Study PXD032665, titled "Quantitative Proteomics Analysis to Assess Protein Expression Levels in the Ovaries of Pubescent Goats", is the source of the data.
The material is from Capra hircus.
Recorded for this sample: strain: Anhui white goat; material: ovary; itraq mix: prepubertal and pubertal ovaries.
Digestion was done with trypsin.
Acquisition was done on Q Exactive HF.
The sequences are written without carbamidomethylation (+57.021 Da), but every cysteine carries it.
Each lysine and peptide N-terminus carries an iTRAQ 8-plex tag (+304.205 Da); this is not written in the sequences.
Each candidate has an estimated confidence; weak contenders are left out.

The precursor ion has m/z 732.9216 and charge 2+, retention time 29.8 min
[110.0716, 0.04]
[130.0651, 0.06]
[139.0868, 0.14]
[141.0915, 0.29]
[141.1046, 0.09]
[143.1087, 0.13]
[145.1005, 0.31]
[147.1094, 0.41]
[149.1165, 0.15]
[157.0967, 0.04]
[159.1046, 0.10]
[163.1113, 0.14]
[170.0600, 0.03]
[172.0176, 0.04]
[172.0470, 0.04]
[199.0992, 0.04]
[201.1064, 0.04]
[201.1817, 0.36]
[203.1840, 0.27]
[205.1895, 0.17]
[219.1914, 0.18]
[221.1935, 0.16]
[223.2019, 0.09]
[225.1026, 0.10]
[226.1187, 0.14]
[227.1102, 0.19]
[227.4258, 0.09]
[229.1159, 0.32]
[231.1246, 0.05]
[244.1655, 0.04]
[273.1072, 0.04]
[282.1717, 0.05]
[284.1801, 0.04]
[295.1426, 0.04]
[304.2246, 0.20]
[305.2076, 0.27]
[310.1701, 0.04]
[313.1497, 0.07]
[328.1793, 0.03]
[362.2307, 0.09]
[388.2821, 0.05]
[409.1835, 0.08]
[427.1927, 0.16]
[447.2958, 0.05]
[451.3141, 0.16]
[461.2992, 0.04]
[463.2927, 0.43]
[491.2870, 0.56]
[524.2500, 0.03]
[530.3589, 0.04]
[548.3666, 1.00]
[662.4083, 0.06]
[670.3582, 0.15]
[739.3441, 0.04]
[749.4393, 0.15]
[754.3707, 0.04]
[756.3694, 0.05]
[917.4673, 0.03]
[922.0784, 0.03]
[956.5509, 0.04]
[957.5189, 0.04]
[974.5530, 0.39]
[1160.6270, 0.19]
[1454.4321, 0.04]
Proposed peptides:
- WPQSNPK (0.95)
Modifications: only the fixed ones; Elemental formula: C53[13C]14H105N17[15N]2O17; Mass error: -4.1 ppm; Explained intensity: 37%; Species: Capra hircus; Residues whose order the peaks leave open: P2-Q3
Interpreted peaks:
305.2076 tag ion
313.1497 internal-PQS
427.1927 internal-PQSN
451.3141 y1
463.2927 a1
491.2870 b1
530.3589 y2-H2O
548.3666 y2
662.4083 y3
749.4393 y4
917.4673 b5
957.5189 y6-NH3
974.5530 y6